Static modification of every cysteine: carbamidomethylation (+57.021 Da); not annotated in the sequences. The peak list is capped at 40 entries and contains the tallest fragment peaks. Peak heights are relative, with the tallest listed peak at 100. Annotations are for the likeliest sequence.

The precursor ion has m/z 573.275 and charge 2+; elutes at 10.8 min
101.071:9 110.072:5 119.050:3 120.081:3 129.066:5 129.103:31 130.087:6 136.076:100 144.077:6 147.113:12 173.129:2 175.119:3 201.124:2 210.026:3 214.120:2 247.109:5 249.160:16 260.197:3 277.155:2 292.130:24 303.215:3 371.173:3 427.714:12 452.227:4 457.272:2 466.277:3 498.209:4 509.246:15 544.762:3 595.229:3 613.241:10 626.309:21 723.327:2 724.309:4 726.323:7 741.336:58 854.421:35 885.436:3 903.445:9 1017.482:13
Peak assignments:
mz,ion
147.113,y1
303.215,y2
466.277,y3
626.309,y4
741.336,y5
371.173,y5^2
854.421,y6
427.714,y6^2
1017.482,y7
509.246,y7^2
544.762,y8^2
129.066,b2
292.130,b3
129.103,y1-H2O
130.087,y1-NH3
723.327,y5-H2O
724.309,y5-NH3
101.071,a2
249.160,YI-CO internal
277.155,YI internal
595.229,DCYR internal
136.076,immonium Y
Proposed peptide: GAYIDCYRK
Probability: 99%
Mods: only the fixed ones
Share of listed intensity explained: 83%
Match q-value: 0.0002
Taxon: Plasmodium falciparum
Residues the ladder does not order: none

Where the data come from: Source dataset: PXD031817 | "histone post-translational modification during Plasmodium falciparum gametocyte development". This sample is of Plasmodium falciparum 3D7 origin. The study characterizes histone post-translational modifications in Plasmodium falciparum gametocytes across development. Histones were extracted from early (day 4, stage II), middle (day 8, stage III-IV) and late (day 12, stage V) gametocytes and analysed by mass spectrometry. Digestion was done with trypsin. The mass spectrometer was Q Exactive Plus.